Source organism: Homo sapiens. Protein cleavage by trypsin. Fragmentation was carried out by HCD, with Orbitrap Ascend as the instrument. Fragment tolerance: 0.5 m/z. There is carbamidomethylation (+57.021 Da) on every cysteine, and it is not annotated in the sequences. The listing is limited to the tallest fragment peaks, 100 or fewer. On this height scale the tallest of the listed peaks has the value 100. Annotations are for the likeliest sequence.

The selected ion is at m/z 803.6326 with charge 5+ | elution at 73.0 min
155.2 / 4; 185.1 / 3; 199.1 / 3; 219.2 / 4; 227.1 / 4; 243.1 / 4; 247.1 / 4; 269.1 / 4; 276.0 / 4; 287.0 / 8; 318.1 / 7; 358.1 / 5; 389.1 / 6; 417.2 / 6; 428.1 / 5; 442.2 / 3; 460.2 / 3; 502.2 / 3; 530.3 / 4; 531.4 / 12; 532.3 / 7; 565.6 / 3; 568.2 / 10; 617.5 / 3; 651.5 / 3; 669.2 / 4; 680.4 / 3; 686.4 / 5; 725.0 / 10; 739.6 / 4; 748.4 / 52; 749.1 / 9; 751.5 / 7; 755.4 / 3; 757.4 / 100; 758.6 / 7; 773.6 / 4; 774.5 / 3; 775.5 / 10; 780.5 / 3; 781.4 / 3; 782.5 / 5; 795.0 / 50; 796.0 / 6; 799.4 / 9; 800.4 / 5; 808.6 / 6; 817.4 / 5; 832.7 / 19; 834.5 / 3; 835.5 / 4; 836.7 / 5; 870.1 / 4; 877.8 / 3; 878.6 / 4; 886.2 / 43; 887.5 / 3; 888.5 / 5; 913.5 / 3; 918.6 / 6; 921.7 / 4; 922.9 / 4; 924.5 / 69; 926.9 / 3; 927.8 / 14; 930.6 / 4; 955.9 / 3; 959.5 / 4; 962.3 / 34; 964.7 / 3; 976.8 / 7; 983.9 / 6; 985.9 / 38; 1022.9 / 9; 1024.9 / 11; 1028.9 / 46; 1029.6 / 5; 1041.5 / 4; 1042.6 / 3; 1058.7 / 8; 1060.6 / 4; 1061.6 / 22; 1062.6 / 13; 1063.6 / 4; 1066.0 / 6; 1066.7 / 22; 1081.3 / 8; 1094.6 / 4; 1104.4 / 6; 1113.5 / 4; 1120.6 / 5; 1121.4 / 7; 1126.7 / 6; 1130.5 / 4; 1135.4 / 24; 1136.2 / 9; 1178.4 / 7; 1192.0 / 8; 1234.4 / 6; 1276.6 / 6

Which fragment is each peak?
y1+: 155.2
b3+: 287.0
y2+: 318.1
b4+: 358.1
y3+: 417.2
b6+: 502.2
y12++: 748.4
y6-H2O+: 755.4
y19+++: 757.4
y6+: 773.6
y20+++: 795.0
b9-H2O+: 799.4
b9+: 817.4
y22+++ or b25+++: 886.2
y23+++: 924.5
y24+++: 962.3
y25+++: 985.9
y26+++: 1028.9
b11-H2O+: 1041.5
b11-H2O+ isotope: 1042.6
y27+++: 1066.7
b12+: 1130.5
y19++: 1135.4
y20++: 1192.0

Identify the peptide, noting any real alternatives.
{"DGNASGTTLLEALDCILPPTR[+10.0083]PTDK[+8.0142]PLR[+10.0083]LPLQDVYK[+8.0142]": "99%"}